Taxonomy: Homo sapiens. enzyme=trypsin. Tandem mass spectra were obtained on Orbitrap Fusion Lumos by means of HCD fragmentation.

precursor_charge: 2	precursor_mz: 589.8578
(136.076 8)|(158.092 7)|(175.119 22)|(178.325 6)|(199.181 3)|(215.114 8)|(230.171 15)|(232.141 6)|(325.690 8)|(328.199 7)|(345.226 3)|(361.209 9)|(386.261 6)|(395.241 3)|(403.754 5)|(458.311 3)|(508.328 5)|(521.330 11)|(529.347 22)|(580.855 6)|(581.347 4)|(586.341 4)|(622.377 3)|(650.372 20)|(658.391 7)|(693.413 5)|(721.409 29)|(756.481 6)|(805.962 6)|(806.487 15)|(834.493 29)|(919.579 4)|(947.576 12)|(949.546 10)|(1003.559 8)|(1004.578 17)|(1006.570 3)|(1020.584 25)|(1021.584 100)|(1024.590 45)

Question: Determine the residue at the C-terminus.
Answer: Arginine (R)

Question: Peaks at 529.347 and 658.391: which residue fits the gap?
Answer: The observed gap, 129.044, agrees with the residue mass of glutamate (E), 129.043.

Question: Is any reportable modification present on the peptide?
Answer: Reportable modification: yes; a TMT 6/10/11-plex tag on K2.

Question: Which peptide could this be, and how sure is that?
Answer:
* YK[TMT6plex]EALLGR - almost certain

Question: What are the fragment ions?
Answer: 721.409: b4 | 834.493: b5 | 175.119: y1 | 529.347: y5 | 650.372: b3 | 230.171: cleaved tag | 947.576: b6 | 521.330: b2 | 361.209: b4²⁺ | 215.114: y2-NH3 | 136.076: immonium Y | 158.092: y1-NH3 | 328.199: y3-NH3 | 658.391: y6 | 580.855: parent-H2O²⁺ | 232.141: y2 | 508.328: y7²⁺ | 693.413: a4 | 919.579: a6 | 581.347: parent-NH3²⁺ | 345.226: y3 | 622.377: a3 | 458.311: y4

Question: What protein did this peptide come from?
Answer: Rho GDP-dissociation inhibitor 1 (ARHGDIA, P52565), residues 51 to 58.

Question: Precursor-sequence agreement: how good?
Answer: Against the calculated m/z of 589.8584, the error is -1.0 ppm.

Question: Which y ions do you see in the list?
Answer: y1, y2, y3, y4, y5, y6 and y7.

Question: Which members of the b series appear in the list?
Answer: b2, b3, b4, b5 and b6.